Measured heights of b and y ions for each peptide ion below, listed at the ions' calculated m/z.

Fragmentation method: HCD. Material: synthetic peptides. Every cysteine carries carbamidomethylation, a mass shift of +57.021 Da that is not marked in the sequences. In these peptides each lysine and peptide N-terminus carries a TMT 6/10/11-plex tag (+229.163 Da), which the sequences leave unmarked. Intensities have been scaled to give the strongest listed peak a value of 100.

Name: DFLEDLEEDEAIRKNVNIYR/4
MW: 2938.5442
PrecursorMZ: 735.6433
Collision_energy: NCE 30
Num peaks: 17
175.119 30 y1
345.197 15 b1
492.266 20 b2
492.638 25 y10^3+
535.653 100 y11^3+
568.343 10 y7^2+
573.995 25 y12^3+
605.350 20 b3
617.009 25 y13^3+
660.023 5 y14^3+
697.718 40 y15^3+
734.392 10 b4
849.419 30 b5
860.489 5 y12^2+
922.485 10 b19^3+
925.010 5 y13^2+
962.503 5 b6

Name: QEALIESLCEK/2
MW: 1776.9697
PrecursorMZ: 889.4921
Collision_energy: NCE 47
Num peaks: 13
358.229 60 b1
376.276 23 y1
487.271 100 b2
505.318 8 y2
558.308 84 b3
665.349 8 y3
671.393 40 b4
778.433 2 y4
784.477 11 b5
865.465 3 y5
913.519 6 b6
994.508 2 y6
1000.551 2 b7

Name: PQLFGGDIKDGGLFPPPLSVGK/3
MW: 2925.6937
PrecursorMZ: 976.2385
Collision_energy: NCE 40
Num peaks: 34
376.276 34 y1
415.271 10 y6^2+
433.297 66 y2
455.282 53 b2
463.797 59 y7^2+
512.324 10 y8^2+
532.366 29 y3
568.366 38 b3
619.398 57 y4
707.927 10 b9^2+
715.434 23 b4
732.482 14 y5
756.935 2 y13^2+
765.440 44 b10^2+
772.456 11 b5
793.951 14 b11^2+
822.461 68 b12^2+
829.534 76 y6
879.004 43 b13^2+
926.587 100 y7
944.504 62 b7
952.538 32 b14^2+
992.106 3 y15^2+
1001.064 5 b15^2+
1023.640 100 y8
1057.588 13 b8
1106.641 2 y18^2+
1170.708 10 y9
1180.175 3 y19^2+
1397.835 3 y12
1529.873 9 b10
1643.916 5 b12
1757.000 4 b13
1904.068 2 b14

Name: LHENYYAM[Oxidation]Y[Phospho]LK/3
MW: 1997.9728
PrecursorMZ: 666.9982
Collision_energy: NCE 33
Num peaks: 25
240.660 2 b2^2+
305.182 8 b3^2+
343.254 5 b1
362.203 84 b4^2+
376.276 55 y1
440.216 28 y4^2+
443.735 100 b5^2+
475.735 24 y5^2+
480.313 11 b2
489.360 37 y2
525.266 27 b6^2+
557.266 5 y6^2+
560.785 24 b7^2+
609.356 8 b3
634.303 8 b8^2+
638.798 1 y7^2+
723.399 14 b4
732.389 28 y3
755.817 2 b9^2+
879.425 10 y4
886.462 27 b5
950.462 12 y5
1049.525 13 b6
1113.525 2 y6
1120.562 6 b7

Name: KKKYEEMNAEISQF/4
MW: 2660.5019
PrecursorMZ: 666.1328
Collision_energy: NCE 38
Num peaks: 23
166.086 32 y1
294.145 4 y2
294.218 1 b1^2+
381.177 1 y3
434.653 2 b3^3+
472.847 1 b2^2+
489.007 2 b4^3+
532.021 8 b5^3+
575.036 17 b6^3+
587.428 3 b1
618.716 14 b7^3+
656.730 100 b8^3+
680.409 59 b9^3+
723.423 93 b10^3+
733.007 1 b4^2+
761.118 6 b11^3+
790.129 3 b12^3+
797.529 3 b5^2+
862.050 5 b6^2+
927.570 4 b7^2+
984.592 12 b8^2+
1020.110 8 b9^2+
1084.631 15 b10^2+

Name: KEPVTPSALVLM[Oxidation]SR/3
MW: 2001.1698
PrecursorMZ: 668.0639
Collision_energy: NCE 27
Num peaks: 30
175.119 6 y1
262.151 2 y2
294.218 5 b1^2+
358.739 84 b2^2+
407.265 7 b3^2+
409.186 2 y3
456.800 55 b4^2+
495.276 18 y9^2+
507.323 100 b5^2+
522.270 7 y4
545.800 9 y10^2+
555.850 2 b6^2+
587.428 1 b1
599.366 10 b7^2+
621.339 7 y5
634.884 18 b8^2+
643.860 2 y12^2+
691.426 21 b9^2+
716.471 5 b2
734.423 5 y6
740.961 18 b10^2+
797.503 6 b11^2+
805.460 3 y7
871.020 1 b12^2+
912.592 4 b4
914.536 1 b13^2+
989.545 17 y9
1013.640 5 b5
1090.593 5 y10
1286.714 5 y12

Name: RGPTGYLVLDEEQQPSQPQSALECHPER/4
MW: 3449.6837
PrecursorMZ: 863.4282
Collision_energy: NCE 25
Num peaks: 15
401.214 22 y3
537.319 22 b8^2+
593.861 22 b9^2+
651.374 33 b10^2+
662.309 44 y11^2+
715.896 22 b11^2+
780.417 33 b12^2+
818.381 33 y14^2+
827.346 11 y6
844.446 44 b13^2+
908.476 100 b14^2+
1011.468 11 y8
1064.547 44 b17^2+
1098.500 11 y9
1323.611 44 y11

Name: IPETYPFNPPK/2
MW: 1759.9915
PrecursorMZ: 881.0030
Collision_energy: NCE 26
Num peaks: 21
343.254 100 b1
376.276 14 y1
440.307 1 b2
464.776 3 y6^2+
473.328 9 y2
546.308 1 y7^2+
569.350 10 b3
570.381 93 y3
670.397 10 b4
684.424 12 y4
709.880 26 y10^2+
833.461 30 b5
928.545 43 y6
930.513 1 b6
1077.582 5 b7
1091.609 6 y7
1191.625 33 b8
1192.656 18 y8
1288.677 1 b9
1321.699 1 y9
1418.752 58 y10

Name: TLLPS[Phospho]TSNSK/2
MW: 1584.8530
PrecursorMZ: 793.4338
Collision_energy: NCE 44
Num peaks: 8
331.218 100 b1
376.276 22 y1
444.302 79 b2
463.308 13 y2
557.386 22 b3
577.351 7 y3
664.383 5 y4
765.430 5 y5

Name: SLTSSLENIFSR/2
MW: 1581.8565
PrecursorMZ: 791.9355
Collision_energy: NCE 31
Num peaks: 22
175.119 57 y1
262.151 16 y2
317.202 73 b1
409.219 18 y3
430.286 57 b2
522.303 14 y4
531.334 49 b3
618.366 30 b4
636.346 83 y5
705.398 38 b5
765.389 19 y6
818.482 45 b6
878.473 14 y7
947.525 100 b7
965.505 30 y8
1052.537 54 y9
1061.568 75 b8
1153.585 72 y10
1174.652 48 b9
1266.669 56 y11
1321.720 21 b10
1408.752 26 b11

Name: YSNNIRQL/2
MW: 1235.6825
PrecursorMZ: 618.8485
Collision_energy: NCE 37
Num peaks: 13
132.102 7 y1
260.160 8 y2
393.234 36 b1
416.262 12 y3
480.266 20 b2
489.272 93 b6^2+
553.301 18 b7^2+
594.308 38 b3
643.389 9 y5
708.351 100 b4
757.432 10 y6
821.435 40 b5
844.464 38 y7